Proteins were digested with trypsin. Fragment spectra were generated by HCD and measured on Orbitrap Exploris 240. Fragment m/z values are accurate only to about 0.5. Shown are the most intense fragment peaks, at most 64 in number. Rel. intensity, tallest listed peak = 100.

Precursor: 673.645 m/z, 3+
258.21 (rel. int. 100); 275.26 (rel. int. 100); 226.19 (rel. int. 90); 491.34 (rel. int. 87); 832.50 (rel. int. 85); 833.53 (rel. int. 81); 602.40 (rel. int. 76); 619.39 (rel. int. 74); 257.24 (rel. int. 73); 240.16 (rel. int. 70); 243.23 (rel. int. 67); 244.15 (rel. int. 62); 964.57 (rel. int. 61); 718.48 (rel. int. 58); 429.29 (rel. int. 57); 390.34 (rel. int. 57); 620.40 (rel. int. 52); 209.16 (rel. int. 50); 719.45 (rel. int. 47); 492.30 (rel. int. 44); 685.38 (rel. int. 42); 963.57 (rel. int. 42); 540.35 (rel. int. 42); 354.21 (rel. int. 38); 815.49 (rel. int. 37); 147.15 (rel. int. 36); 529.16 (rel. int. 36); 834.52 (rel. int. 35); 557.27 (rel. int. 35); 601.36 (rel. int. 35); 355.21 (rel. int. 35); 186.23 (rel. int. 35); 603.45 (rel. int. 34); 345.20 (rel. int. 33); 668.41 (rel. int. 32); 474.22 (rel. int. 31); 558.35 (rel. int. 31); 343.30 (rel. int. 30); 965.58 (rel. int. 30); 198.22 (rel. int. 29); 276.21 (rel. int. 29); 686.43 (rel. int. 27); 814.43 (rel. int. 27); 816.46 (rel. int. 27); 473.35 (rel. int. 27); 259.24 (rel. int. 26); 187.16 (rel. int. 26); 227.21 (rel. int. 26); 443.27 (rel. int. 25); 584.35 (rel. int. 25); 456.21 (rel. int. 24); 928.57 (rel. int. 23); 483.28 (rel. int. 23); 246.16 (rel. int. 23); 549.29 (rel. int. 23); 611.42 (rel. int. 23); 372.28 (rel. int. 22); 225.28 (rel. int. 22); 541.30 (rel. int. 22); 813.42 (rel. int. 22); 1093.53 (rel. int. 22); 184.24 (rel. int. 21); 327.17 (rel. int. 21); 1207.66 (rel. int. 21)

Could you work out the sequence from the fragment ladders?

Since the precursor at m/z 673.645 has charge 3+, its neutral mass is 2017.913 Da.

y series read C-terminus first; origin at water plus a proton (19.018):
y1 147.15: +128.13 = K/Q
y2 275.26: +128.11 = K/Q
y3 390.34: +115.08 = D
y4 491.34: +101.00 = T
y5 619.39: +128.05 = K/Q
y6 718.48: +99.09 = V
y7 832.50: +114.02 = N
y8 963.57: +131.07 = M
Gap between the last y ion and the whole peptide (MH+): 1055.35 = an unresolved gap

The b-ion series, read from the N-terminus, with a start of 1.007 (one proton):
b2 243.23: +242.22 = a gap that fits E + L/I, or K/Q + N (order open)
b? 429.29: +186.06 = a gap that fits W, or A + D, or E + G, or S + V (order open)
b? 557.27: +127.98 = K/Q
b? 685.38: +128.11 = K/Q
b? 813.42: +128.04 = K/Q

Joining the ladders at b 813.42 and y 963.57: 242.94 = a gap that fits D + K/Q, or E + N, or G + W, or R + S (order open)

From these steps alone: (242.22 Da)(186.06 Da)(K/Q)(K/Q)(K/Q)(242.94 Da)MNV(K/Q)TD(K/Q)(K/Q).

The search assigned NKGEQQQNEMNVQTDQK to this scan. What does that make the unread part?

The gap of 242.22 is NK, calculated 242.138.
The gap of 186.06 is GE, calculated 186.064.
The gap of 242.94 is NE, calculated 243.086.
Peptide mass: 2017.912 Da (calculated).

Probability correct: 99%
Peak annotations: 147.15 (y1); 275.26 (y2); 390.34 (y3); 491.34 (y4); 246.16 (y4²⁺); 619.39 (y5); 718.48 (y6); 832.50 (y7); 963.57 (y8); 243.23 (b2); 429.29 (b4); 557.27 (b5); 685.38 (b6); 343.30 (b6²⁺); 813.42 (b7); 529.16 (b9²⁺); 815.49 (b14²⁺); 257.24 (y2-H2O); 372.28 (y3-H2O); 814.43 (y7-H2O); 225.28 (b2-H2O); 540.35 (b5-NH3); 473.35 (y4-H2O or y8-H2O²⁺)